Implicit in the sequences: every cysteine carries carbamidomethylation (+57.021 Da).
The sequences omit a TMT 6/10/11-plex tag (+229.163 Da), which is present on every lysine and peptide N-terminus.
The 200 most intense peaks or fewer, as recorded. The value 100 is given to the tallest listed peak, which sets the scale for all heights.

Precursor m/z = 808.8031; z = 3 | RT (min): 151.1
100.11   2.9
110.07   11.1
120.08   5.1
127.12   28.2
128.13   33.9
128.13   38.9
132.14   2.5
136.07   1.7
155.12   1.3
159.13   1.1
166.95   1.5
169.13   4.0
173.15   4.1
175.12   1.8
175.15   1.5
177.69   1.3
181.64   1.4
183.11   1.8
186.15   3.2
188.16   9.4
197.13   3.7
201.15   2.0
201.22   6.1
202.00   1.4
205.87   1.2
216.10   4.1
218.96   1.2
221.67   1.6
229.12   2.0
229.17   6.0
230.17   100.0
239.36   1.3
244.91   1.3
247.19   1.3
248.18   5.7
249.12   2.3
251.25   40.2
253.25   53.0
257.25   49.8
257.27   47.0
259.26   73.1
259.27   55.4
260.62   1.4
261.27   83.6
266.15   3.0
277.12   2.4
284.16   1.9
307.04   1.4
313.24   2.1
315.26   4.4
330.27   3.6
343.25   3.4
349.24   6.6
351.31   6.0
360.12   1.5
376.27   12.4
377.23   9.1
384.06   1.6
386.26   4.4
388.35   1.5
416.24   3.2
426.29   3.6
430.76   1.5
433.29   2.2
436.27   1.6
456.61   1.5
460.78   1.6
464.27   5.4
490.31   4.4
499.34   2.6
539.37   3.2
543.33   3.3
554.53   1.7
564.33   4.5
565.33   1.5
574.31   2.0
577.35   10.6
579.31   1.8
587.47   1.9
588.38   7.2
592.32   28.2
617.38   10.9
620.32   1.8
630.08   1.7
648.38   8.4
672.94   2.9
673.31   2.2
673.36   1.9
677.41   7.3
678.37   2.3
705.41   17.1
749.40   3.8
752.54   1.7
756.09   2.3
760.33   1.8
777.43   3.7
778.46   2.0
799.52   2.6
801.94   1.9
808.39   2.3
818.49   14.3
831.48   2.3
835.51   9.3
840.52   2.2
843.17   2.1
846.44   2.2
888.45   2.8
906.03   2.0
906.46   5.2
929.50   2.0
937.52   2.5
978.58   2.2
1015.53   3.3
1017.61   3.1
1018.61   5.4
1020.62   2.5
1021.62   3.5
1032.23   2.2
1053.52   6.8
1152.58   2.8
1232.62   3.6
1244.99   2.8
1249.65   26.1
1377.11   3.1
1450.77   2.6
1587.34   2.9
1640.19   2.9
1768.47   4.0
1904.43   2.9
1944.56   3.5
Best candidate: FSQILKPVFEEASNK, 99%
Mass error: -6.5 ppm
Bonds covered: 14 of 14
Protein: Endoplasmic reticulum resident protein 44 (MGAL_10B003642, A0A8B6H228)
Organism: Mytilus galloprovincialis
Observed mass: 2423.387 Da
Ions assigned:
* 120.08 = imm(F)
* 127.12 = reporter ion
* 128.13 = reporter ion
* 128.13 = reporter ion
* 230.17 = intact tag
* 349.24 = a1
* 376.27 = y1
* 377.23 = b1
* 436.27 = a2
* 464.27 = b2
* 490.31 = y2
* 564.33 = a3
* 565.33 = a3+i
* 574.31 = b3-H2O
* 577.35 = y3
* 588.38 = b6^2
* 592.32 = b3
* 648.38 = y4
* 677.41 = a4
* 705.41 = b4
* 777.43 = y5
* 818.49 = b5
* 888.45 = y6-H2O
* 906.46 = y6
* 1053.52 = y7
* 1152.58 = y8
* 1232.62 = y9-NH3
* 1249.65 = y9

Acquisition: The sample was taken from Mytilus galloprovincialis. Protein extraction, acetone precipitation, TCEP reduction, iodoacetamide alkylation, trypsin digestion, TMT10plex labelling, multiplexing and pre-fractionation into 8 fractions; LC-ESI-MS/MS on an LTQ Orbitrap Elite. The sample: material: oocytes; multiplexed conditions: seawater control, DMSO 1.5 M, ethylene glycol 1.5 M, each cryoprotectant with flash freezing or monitored slow freezing; fraction: 7. Proteolysis was carried out with trypsin. What were the spectra measured on? LTQ Orbitrap Elite.